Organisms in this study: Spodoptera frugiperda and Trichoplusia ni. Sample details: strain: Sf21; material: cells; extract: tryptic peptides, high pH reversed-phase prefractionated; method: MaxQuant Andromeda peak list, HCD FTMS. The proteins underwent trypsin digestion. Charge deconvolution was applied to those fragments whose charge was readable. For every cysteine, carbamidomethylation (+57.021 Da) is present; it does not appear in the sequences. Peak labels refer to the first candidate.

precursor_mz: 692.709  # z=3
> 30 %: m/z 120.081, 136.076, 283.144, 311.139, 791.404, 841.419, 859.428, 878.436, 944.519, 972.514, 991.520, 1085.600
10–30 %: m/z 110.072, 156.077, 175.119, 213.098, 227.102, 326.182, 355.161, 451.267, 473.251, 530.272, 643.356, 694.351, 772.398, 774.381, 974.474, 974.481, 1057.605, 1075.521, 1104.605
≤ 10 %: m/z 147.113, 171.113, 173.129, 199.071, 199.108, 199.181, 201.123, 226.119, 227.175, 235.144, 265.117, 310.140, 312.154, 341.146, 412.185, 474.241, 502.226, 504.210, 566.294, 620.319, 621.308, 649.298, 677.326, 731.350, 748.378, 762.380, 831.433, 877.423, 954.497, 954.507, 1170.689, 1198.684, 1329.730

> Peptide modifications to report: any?
No, none.

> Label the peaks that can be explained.
m/z 175.12: y1 +R
m/z 451.27: y3 +YI
m/z 566.29: y4 +D
m/z 694.35: y5 +Q
m/z 791.40: y6 +P
m/z 878.44: y7 +S
m/z 991.52: y8 +I
m/z 1104.61: y9 +I
m/z 530.27: b4
m/z 643.36: b5 +L
m/z 772.40: b6 +E
m/z 859.43: b7 +S
m/z 972.51: b8 +L
m/z 1085.60: b9 +I
m/z 1198.68: b10 +I
m/z 677.33: y5-NH3
m/z 774.38: y6-NH3
m/z 841.42: b7-H2O
m/z 954.51: b8-H2O
m/z 831.43: a7
m/z 944.52: a8
m/z 1057.61: a9
m/z 1170.69: a10
m/z 173.13: int. SL-CO
m/z 199.11: int. PE-CO
m/z 199.18: int. LI-CO
m/z 201.12: int. SL
m/z 226.12: int. PQ
m/z 227.10: int. PE
m/z 227.18: int. LI
m/z 341.15: int. PQD
m/z 504.21: int. PQDY
m/z 120.08: imm. F
m/z 136.08: imm. Y

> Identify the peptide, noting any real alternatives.
RFPELESLIISPQDYIR 0.99